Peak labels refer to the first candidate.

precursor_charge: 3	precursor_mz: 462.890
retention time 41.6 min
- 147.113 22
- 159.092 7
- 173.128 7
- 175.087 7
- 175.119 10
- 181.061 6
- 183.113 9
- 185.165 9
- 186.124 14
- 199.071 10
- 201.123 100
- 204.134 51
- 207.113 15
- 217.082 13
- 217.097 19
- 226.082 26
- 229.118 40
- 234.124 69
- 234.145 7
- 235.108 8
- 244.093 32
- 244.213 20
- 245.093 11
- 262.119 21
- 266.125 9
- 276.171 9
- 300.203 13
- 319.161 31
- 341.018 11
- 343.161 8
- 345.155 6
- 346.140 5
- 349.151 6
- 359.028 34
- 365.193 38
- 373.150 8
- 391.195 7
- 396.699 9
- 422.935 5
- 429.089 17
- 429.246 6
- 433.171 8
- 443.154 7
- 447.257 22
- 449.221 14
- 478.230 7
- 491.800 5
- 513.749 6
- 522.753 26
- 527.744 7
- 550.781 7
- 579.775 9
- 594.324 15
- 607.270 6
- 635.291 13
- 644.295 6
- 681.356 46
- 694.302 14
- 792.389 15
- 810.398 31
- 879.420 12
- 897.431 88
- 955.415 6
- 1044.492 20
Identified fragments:
y1+ 147.113
y2-H2O+ 186.124
int SE-H2O 199.071
a2+ 201.123
y2+ 204.134
int FS-CO 207.113
int SE 217.082
int FS-H2O 217.097
int EN-H2O 226.082
b2+ 229.118
int NF-CO 234.124
int FS 235.108
int EN 244.093
int NF 262.119
int FK 276.171
y3+ 319.161
b3+ 343.161
int NFS 349.151
int FKD 391.195
y7-H2O++ 396.699
y4-H2O+ 429.246
y4+ 447.257
y8++ 449.221
int SFKD 478.230
y9-H2O++ 513.749
y9++ 522.753
y10++ 579.775
y5+ 594.324
y11-H2O++ 635.291
y11++ 644.295
y6+ 681.356
y7-H2O+ 792.389
y7+ 810.398
y8-H2O+ 879.420
y8+ 897.431
y9+ 1044.492
Proposed peptides:
1) VENFSESFKDGK: 0.99
Modified residues: none | Molecular formula: C61H91N15O22 | Monoisotopic mass: 1385.6463 Da | Intensity explained: 74% | Backbone bonds with an ion: 11 of 11 | Neutral mass: 1385.648 Da | Order not fixed by the main ion series: none

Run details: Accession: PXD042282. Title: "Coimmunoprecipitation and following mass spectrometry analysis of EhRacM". The sample was taken from Entamoeba histolytica HM-1:IMSS. The sample: strain: HM-1:IMSS; material: trophozoites; genotype: empty vector (pEhEx-HA mock); treatment: DSP crosslinking; medium: BIS medium; extract: anti-HA co-immunoprecipitation eluate. Digestion enzyme: trypsin. Instrument: Orbitrap Fusion Lumos.